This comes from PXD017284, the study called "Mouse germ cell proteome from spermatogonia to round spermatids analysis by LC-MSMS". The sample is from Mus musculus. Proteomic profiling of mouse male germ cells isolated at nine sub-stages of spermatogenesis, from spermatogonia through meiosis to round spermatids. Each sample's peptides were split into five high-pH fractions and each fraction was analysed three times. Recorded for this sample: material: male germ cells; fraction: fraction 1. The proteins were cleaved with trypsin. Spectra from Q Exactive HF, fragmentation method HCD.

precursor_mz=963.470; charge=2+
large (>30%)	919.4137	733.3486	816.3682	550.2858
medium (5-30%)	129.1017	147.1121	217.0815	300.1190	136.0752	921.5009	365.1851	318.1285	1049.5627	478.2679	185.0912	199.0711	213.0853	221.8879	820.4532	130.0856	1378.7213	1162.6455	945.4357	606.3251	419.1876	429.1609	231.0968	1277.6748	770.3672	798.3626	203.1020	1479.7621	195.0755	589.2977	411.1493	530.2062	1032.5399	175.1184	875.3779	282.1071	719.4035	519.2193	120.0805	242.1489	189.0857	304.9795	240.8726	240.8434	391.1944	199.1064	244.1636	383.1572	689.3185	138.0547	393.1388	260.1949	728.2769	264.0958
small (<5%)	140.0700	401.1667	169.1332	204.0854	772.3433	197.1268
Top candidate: ETSETTDLQTTLQLSMK
Estimated probability: 99%
Modified residues: none
Intensity explained: 38%
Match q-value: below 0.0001
Source protein: Serine/threonine-protein kinase ATR (Atr, Q9JKK8)
Location: 1274-1290
Organism: Mus musculus
Order not shown by the fragments: E1-T2, S15-M16
Assignments: y1 = 147.1121, y3 = 365.1851, y4 = 478.2679, y5 = 606.3251, y6 = 719.4035, y7 = 820.4532, y8 = 921.5009, y9 = 1049.5627, y10 = 1162.6455, y11 = 1277.6748, y12 = 1378.7213, y13 = 1479.7621, b2 = 231.0968, b3 = 318.1285, y1-18 = 129.1017, y1-17 = 130.0856, y5-17 = 589.2977, y9-17 = 1032.5399, b2-18 = 213.0853, b3-18 = 300.1190, b4-18 = 429.1609, b5-18 = 530.2062, a2 = 203.1020